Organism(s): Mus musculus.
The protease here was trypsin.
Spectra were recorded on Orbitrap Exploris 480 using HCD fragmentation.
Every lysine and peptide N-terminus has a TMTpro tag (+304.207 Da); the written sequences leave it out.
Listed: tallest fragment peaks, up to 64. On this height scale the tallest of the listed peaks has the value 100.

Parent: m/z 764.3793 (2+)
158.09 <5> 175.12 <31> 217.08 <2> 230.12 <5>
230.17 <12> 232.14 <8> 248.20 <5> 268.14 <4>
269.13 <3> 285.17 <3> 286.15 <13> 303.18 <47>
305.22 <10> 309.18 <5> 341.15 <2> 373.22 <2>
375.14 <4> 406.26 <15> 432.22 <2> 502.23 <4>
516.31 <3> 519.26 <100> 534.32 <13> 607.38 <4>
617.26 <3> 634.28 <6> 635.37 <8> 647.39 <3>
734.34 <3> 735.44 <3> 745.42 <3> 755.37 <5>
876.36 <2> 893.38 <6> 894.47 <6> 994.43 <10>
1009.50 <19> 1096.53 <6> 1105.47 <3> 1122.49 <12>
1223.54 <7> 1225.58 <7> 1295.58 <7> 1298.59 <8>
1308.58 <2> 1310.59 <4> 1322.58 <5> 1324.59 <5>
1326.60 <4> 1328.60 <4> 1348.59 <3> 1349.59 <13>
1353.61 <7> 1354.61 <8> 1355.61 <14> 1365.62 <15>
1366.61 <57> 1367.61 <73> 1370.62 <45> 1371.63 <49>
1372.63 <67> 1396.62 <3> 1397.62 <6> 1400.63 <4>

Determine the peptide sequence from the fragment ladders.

Charge 2+ and m/z 764.3793 put the neutral mass of the precursor at 1526.744 Da.

y series, C-terminal end first, starting from the mass of water plus a proton (19.018):
y1 175.12: +156.10 = R
y2 303.18: +128.06 = Q
y3 432.22: +129.04 = E
y4 519.26: +87.04 = S
y5 634.28: +115.02 = D
y7 893.38: +259.10 = a gap, perhaps C + R, or M + Q
y8 994.43: +101.05 = T
y9 1122.49: +128.06 = Q
MH+ minus the last y ion: 405.26 = T with the terminal +304.21

b-ion series, N-terminus onward, starting at 1.007 (a proton):
b1 406.26: +405.25 = T with the terminal +304.21
b2 534.32: +128.06 = Q
b3 635.37: +101.05 = T
b5 894.47: +259.10 = a gap, perhaps C + R, or M + Q
b6 1009.50: +115.03 = D
b7 1096.53: +87.03 = S
b8 1225.58: +129.05 = E
Difference between MH+ less water and the last b ion: 284.16 = a gap, perhaps Q + R

Sequence with mass gaps: TQT[259.10]DSEQR.

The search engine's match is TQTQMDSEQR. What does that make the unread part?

259.10 Da is QM, whose residues add up to 259.099.
The peptide's calculated mass is 1526.732 Da.

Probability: 99%
Peak assignments:
mz,ion
158.09,y1-17
175.12,y1
217.08,internal SE
230.12,internal QT
285.17,y2-18
286.15,y2-17
303.18,y2
305.22,intact tag
375.14,internal QMD
406.26,b1
432.22,y3
502.23,y4-17
516.31,b2-18
519.26,y4
534.32,b2
607.38,a3
617.26,y5-17
634.28,y5
635.37,b3
745.42,b4-18
755.37,parent-18^2+
876.36,y7-17
893.38,y7
894.47,b5
994.43,y8
1009.50,b6
1096.53,b7
1105.47,y9-17
1122.49,y9
1225.58,b8